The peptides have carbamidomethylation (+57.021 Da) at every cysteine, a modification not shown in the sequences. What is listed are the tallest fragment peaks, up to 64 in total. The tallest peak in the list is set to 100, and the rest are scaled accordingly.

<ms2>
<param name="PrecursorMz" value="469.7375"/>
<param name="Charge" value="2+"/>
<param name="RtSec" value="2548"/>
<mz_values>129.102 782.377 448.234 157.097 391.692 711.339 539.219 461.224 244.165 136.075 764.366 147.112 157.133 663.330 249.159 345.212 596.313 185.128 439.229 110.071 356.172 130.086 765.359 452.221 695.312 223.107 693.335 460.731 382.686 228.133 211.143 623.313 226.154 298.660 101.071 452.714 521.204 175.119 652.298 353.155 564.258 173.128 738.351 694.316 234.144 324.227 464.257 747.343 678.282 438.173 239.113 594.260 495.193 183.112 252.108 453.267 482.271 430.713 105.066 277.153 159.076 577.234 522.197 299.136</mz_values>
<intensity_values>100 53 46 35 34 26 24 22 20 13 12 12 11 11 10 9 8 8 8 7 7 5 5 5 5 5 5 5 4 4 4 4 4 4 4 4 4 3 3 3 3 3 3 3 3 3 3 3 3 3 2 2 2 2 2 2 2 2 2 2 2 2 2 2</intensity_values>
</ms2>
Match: [Carbamyl]-IADNHTPK
Confidence in the match: 0.99
Modified residues: carbamylation on the N-terminus
Matched intensity: 66%
Protein's organism: Homo sapiens
Neutral mass: 937.460 Da
Residues whose order the peaks leave open: none
Annotated peaks:
mz,ion
110.071,H immonium
129.102,a1
130.086,y1-NH3
147.112,y1
157.097,b1
226.154,y2-H2O
228.133,b2
239.113,int(HT)
244.165,y2
252.108,int(NH)
298.660,y5^2
345.212,y3
353.155,int(NHT)
356.172,y6^2
382.686,y7-H2O^2
391.692,y7^2
438.173,int(ADNH)
460.731,prec-H2O^2
461.224,prec-NH3^2
464.257,y4-H2O
482.271,y4
577.234,b5-NH3
594.260,b5
596.313,y5
678.282,b6-NH3
693.335,y6-H2O
694.316,y6-NH3
695.312,b6
711.339,y6
764.366,y7-H2O
782.377,y7

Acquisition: The sample derives from Homo sapiens. Sample conditions: material: cell line; strain: 59M. Cleavage enzyme: trypsin. Spectra were acquired by HCD fragmentation.